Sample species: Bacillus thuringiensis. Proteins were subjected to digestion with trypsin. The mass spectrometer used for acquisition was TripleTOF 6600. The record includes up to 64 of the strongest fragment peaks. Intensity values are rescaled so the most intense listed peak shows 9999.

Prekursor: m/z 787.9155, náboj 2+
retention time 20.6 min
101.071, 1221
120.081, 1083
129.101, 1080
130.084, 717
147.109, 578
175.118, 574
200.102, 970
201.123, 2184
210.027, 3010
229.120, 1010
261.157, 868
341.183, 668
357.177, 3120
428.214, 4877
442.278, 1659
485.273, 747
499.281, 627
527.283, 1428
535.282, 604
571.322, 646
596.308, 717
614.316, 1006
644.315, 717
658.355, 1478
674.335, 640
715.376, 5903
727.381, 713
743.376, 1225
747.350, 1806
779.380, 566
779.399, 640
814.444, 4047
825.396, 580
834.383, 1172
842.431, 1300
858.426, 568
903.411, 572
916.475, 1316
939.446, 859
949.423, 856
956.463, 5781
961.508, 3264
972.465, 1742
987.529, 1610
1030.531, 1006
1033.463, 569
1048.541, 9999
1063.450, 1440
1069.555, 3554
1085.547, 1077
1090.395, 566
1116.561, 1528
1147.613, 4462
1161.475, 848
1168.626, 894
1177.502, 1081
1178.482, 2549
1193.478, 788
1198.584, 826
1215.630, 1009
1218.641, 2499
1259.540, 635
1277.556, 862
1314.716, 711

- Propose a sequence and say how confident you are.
  DIQAVSFVGSEPVAR
Match confidence: very high
Could also be: -

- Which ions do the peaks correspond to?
  175.118 y1
442.278 y4
571.322 y5
658.355 y6
715.376 y7
814.444 y8
961.508 y9
1048.541 y10
1147.613 y11
1218.641 y12
229.120 b2
357.177 b3
428.214 b4
527.283 b5
614.316 b6
1030.531 y10-H2O
596.308 b6-H2O
743.376 b7-H2O
842.431 b8-H2O
201.123 a2
779.399 prec-NH3++
200.102 internal QA
101.071 immonium Q
120.081 immonium F

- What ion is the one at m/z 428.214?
  The peak at m/z 428.214 is the ion b4, which here means the first 4 residues (DIQA), charge 1+.

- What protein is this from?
  Malonate-semialdehyde dehydrogenase 1 (iolA1, Q6HJ19), residues 222 to 236.

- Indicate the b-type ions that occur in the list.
  b2, b3, b4, b5 and b6.

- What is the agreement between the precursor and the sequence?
  Theoretical m/z = 787.9123, thus error = +4.1 ppm.